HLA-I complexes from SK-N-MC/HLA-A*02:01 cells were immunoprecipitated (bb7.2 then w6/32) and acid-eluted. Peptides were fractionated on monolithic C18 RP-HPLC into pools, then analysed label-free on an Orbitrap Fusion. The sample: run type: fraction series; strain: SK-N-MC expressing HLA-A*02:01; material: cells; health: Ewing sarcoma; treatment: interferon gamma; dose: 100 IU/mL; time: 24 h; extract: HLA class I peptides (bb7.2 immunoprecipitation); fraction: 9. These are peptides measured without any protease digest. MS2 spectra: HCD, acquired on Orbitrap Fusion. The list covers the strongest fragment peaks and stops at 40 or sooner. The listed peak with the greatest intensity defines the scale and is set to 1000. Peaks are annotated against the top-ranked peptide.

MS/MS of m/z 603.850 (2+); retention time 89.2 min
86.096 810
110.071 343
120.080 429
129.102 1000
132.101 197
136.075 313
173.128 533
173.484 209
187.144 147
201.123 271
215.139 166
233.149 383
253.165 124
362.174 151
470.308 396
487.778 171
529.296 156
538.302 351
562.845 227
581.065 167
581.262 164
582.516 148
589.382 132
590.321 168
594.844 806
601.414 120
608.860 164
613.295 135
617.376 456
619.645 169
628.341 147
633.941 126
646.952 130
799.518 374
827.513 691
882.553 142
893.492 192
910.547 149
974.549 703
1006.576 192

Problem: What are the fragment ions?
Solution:
86.096 → imm L/I
120.080 → imm F
132.101 → y1
173.128 → a2
201.123 → b2
215.139 → y2-H2O
233.149 → y2
362.174 → y3-H2O
470.308 → b4
487.778 → b8 2+
529.296 → b9-H2O 2+
538.302 → b9 2+
589.382 → a5
590.321 → y5
594.844 → prec-H2O 2+
617.376 → b5
799.518 → a7
827.513 → b7
893.492 → y7
910.547 → b8-CH4SO
974.549 → b8
1006.576 → y8

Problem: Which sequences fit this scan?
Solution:
1) SLIRFPLM(ox)TI - 99%

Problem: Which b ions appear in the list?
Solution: b2, b4, b5, b7, b8 and b9.

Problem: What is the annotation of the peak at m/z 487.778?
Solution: At m/z 487.778 the ion is b8 2+, which denotes the first 8 residues (SLIRFPLM), charge 2+.

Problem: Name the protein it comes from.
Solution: BTB/POZ domain-containing protein 1 (BTBD1, Q9H0C5), residues 273 to 282.

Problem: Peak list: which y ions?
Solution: y1, y2, y5, y7 and y8.